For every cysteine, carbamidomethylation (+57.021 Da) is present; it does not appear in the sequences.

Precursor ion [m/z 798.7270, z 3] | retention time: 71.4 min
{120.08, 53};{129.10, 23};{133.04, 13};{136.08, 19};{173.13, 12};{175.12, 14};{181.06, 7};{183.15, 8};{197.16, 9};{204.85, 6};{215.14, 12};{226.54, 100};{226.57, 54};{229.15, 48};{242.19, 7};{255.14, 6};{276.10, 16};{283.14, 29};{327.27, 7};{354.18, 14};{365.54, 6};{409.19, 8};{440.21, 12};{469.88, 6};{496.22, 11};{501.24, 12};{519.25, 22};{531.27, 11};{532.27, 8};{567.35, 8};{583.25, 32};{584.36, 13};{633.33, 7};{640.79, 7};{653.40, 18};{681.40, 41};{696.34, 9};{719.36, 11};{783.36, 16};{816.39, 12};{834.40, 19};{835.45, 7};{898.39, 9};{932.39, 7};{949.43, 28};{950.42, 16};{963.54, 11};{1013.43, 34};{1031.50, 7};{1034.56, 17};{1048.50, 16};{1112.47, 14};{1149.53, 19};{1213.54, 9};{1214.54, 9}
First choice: KIYYIPGQAFTVDDSISSSM(ox)R
Match confidence: high, 99%
Formula: C106H164N26O35S
Bond coverage: 14 of 20
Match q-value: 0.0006
Taxon: Fervidobacterium changbaicum
Observed mass: 2393.159 Da
Explained peaks:
120.08  F immonium
136.08  Y immonium
175.12  y1
242.19  b2
283.14  internal PGQ
354.18  internal PGQA
409.19  y3
440.21  internal IYY
496.22  y4
501.24  internal PGQAF
519.25  y5-CH4SO
583.25  y5
633.33  b11-NH3^2+
653.40  a5
681.40  b5
696.34  y6
719.36  y7-CH4SO
783.36  y7
834.40  y8-CH4SO
898.39  y8
963.54  b8
1013.43  y9
1034.56  b9
1048.50  y10-CH4SO
1112.47  y10
1213.54  y11
1214.54  y11 isotope

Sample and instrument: The biological material was derived from Fervidobacterium changbaicum. Recorded for this sample: strain: CBS-1; genome: CP026721. Protease for the digest: trypsin. Measurements were performed with Orbitrap Exploris 480 as the instrument.